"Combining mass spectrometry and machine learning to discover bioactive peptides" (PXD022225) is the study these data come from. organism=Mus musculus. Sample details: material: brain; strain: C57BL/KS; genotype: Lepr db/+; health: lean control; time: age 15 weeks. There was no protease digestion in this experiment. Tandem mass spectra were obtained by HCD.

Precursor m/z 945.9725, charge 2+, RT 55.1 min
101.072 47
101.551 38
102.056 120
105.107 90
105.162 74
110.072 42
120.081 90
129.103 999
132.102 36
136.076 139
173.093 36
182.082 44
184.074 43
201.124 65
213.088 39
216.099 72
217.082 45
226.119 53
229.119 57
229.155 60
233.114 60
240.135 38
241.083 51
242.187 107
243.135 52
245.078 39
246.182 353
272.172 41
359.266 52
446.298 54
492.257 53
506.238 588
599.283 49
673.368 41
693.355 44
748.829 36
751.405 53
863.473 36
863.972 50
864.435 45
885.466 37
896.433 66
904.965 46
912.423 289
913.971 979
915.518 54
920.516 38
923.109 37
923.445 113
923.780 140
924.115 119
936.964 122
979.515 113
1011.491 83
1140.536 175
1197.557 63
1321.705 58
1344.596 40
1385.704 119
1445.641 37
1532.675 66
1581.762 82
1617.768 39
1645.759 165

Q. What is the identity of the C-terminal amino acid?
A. Valine (V).

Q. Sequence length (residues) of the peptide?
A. 17 residues in total.

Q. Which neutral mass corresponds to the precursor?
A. Applying (m/z − 1.00728) × 2 yields 1889.930 Da.

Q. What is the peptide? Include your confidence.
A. [+42.0106]-SYGRPPPDVEGM[+15.9949]TSLKV 0.99

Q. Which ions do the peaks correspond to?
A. y2 at 246.182, y3 at 359.266, y4 at 446.298, y7 at 751.405, y9 at 979.515, y13 at 1385.704, y13++ at 693.355, b4 at 506.238, b8 at 912.423, b9 at 1011.491, b10 at 1140.536, b11 at 1197.557, b11++ at 599.283, b12 at 1344.596, b13 at 1445.641, b14 at 1532.675, b15 at 1645.759, y2-NH3 at 229.155, y9-CH4SO at 915.518, y13-CH4SO at 1321.705, b15-CH4SO at 1581.762, a1 at 102.056, a15 at 1617.768, prec-CH4SO++ at 913.971, prec-H2O++ at 936.964, Imm-Y at 136.076